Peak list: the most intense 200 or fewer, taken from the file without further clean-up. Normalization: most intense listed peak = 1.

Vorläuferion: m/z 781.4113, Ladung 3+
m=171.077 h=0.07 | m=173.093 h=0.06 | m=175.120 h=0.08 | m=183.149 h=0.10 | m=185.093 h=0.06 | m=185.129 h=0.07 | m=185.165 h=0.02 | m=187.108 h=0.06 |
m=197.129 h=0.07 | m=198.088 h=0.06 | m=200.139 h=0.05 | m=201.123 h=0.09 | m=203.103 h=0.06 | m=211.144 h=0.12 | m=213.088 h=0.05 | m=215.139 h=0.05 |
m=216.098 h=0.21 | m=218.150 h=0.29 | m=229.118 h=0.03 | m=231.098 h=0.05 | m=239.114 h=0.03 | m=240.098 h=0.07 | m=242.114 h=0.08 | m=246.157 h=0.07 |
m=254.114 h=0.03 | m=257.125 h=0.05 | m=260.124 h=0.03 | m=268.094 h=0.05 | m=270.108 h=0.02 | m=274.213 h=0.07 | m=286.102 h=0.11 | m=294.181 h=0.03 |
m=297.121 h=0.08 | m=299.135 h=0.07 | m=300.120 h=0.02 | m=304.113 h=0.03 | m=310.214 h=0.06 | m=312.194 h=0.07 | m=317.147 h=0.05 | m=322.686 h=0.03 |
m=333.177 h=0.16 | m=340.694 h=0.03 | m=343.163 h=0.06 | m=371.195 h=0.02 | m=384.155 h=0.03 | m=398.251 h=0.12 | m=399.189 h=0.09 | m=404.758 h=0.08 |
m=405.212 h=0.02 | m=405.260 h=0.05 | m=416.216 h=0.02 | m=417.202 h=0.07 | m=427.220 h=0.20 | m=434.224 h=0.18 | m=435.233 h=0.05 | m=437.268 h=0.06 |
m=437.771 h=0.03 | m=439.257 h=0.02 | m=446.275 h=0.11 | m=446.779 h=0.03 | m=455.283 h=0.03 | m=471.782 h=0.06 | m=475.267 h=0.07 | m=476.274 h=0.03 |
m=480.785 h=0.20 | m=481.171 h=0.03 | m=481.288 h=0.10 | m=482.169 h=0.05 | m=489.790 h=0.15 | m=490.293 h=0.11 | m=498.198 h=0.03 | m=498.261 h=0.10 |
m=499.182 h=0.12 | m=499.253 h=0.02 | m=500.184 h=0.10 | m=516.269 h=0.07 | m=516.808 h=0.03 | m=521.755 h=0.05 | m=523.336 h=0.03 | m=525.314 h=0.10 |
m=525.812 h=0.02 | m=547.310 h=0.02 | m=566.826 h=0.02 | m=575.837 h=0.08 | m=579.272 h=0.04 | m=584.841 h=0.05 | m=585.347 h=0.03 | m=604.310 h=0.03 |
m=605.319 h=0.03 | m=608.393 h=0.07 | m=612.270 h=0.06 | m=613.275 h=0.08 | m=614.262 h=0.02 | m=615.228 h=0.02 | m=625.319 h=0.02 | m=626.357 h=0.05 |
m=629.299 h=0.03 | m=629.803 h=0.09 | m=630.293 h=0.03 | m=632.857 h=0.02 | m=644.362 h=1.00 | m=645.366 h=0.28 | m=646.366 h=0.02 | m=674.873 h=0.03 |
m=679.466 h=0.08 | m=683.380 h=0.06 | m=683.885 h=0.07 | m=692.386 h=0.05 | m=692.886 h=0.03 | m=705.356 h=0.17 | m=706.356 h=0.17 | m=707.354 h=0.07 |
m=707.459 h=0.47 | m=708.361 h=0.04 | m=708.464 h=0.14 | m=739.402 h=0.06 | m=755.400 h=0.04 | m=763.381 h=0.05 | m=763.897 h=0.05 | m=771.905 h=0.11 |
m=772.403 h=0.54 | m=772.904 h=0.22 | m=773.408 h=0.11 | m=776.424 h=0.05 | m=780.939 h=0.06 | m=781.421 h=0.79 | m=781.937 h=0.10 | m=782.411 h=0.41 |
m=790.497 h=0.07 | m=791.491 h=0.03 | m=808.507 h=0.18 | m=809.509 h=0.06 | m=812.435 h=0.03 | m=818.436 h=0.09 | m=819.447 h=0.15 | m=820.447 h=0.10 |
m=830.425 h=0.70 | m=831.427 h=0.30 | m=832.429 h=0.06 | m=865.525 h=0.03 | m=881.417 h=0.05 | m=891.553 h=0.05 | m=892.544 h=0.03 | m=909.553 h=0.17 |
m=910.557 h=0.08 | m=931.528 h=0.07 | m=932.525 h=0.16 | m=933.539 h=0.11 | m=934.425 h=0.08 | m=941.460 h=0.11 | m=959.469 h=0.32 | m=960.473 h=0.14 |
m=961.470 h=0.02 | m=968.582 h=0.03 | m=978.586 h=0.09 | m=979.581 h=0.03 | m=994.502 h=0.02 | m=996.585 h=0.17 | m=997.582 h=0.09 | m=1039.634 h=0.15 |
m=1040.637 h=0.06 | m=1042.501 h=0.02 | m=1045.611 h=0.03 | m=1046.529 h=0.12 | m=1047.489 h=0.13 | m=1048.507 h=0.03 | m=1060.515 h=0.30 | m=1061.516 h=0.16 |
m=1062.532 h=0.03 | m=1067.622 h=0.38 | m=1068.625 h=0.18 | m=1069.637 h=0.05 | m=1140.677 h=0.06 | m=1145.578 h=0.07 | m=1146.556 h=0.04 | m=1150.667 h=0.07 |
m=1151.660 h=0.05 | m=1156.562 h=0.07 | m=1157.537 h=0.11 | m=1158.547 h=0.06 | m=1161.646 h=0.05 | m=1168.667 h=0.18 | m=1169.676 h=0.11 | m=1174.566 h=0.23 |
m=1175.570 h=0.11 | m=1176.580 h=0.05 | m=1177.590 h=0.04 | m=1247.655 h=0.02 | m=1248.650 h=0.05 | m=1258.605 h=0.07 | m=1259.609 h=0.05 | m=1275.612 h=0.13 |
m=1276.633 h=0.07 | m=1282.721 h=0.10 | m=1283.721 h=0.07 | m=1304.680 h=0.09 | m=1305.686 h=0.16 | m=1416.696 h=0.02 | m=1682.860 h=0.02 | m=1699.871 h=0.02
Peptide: ALGRPLVTTSATNTEGEPLTDAK [confident, 99%]
PTMs: none | Monoisotopic mass: 2341.2125 Da | Explained intensity: 59% | Bond coverage: 17 of 22 | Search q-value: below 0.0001 | Residues whose order the peaks leave open: A1-L2, G3-R4, P5-L6, G16-E17, A22-K23
Identified fragments:
173.093,int AT
183.149,int PL-CO
185.093,int TT-H2O
185.129,b2
197.129,int LT-H2O
198.088,int TN-H2O
200.139,y2-H2O
201.123,y2-NH3
203.103,int TT
211.144,int PL
213.088,int TE-H2O
215.139,int LT
216.098,int TN
218.150,y2
231.098,int TE
242.114,int TSA-H2O
260.124,int TSA
294.181,int PLT-H2O
299.135,int TNT-H2O
310.214,int PLV
312.194,int PLT
317.147,int TNT
322.686,y6^2+
333.177,y3
398.251,b4
404.758,b8^2+
405.260,b8^2+ M+1
416.216,y4-H2O
417.202,y4-NH3
427.220,int PLTD
434.224,y4
446.275,b9-H2O^2+
446.779,b9-H2O^2+ M+1
455.283,b9^2+
489.790,b10-H2O^2+
490.293,b10-H2O^2+ M+1
521.755,y10-H2O^2+
525.314,b11-H2O^2+
525.812,b11-H2O^2+ M+1
547.310,y5
575.837,b12-H2O^2+
579.272,y11-NH3^2+
584.841,b12^2+
585.347,b12^2+ M+1
608.393,b6
626.357,y6-H2O
629.299,y12-H2O^2+
629.803,y12-NH3^2+
632.857,b13-H2O^2+
644.362,y6
645.366,y6 M+1
646.366,y6 M+2
679.466,a7
683.380,b14-H2O^2+
683.885,b14-H2O^2+ M+1
692.386,b14^2+
692.886,b14^2+ M+1
707.459,b7
708.464,b7 M+1
755.400,y7-H2O
790.497,b8-H2O
808.507,b8
809.509,b8 M+1
830.425,y8
831.427,y8 M+1
832.429,y8 M+2
891.553,b9-H2O
909.553,b9
910.557,b9 M+1
941.460,y9-H2O
959.469,y9
960.473,y9 M+1
961.470,y9 M+2
978.586,b10-H2O
996.585,b10
997.582,b10 M+1
1039.634,a11
1040.637,a11 M+1
1042.501,y10-H2O
1060.515,y10
1061.516,y10 M+1
1067.622,b11
1068.625,b11 M+1
1069.637,b11 M+2
1140.677,a12
1150.667,b12-H2O
1156.562,y11-H2O
1157.537,y11-NH3
1158.547,y11-NH3 M+1
1168.667,b12
1169.676,b12 M+1
1174.566,y11
1175.570,y11 M+1
1176.580,y11 M+2
1177.590,y11 M+3
1275.612,y12
1282.721,b13
1283.721,b13 M+1
Probably co-isolated: QQGSDILITEGGVSR/2 at m/z 780.41, with y1 175.120, b2 257.125, y6 604.310, y7 705.356, y8 818.436, y9 931.528

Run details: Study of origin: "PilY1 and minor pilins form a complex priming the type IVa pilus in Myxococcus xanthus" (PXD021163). This sample is of Myxococcus xanthus DK 1622 origin. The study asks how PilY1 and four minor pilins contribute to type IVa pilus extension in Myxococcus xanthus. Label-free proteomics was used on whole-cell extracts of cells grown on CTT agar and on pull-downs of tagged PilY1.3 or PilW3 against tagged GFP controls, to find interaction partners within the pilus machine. Enzymatic digestion was performed using trypsin. For these measurements the instrument was Q Exactive.